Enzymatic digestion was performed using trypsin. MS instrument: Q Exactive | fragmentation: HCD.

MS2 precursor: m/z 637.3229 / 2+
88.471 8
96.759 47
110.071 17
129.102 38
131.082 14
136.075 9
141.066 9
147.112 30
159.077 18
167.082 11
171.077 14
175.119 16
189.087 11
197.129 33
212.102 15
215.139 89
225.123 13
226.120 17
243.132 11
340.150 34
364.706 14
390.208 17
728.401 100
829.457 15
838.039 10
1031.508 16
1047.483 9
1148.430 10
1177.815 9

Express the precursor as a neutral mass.
1272.631 Da, calculated as (m/z − 1.00728) × 2.

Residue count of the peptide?
The peptide has 11 residues.

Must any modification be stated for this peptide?
Nope.

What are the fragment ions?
{"171.08": "internal ST-H2O", "175.12": "y1", "189.09": "internal ST", "215.14": "a2", "225.12": "b2-H2O", "226.12": "internal PQ", "243.13": "b2", "340.15": "b3-H2O", "364.71": "y6++", "390.21": "y3", "728.40": "y6", "829.46": "y7", "1031.51": "y9"}

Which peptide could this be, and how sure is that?
- EIDSTPQISQR - very strong, 99%

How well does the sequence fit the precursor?
The deviation from the calculated m/z of 637.3228 is +0.2 ppm.

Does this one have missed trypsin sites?
None were missed.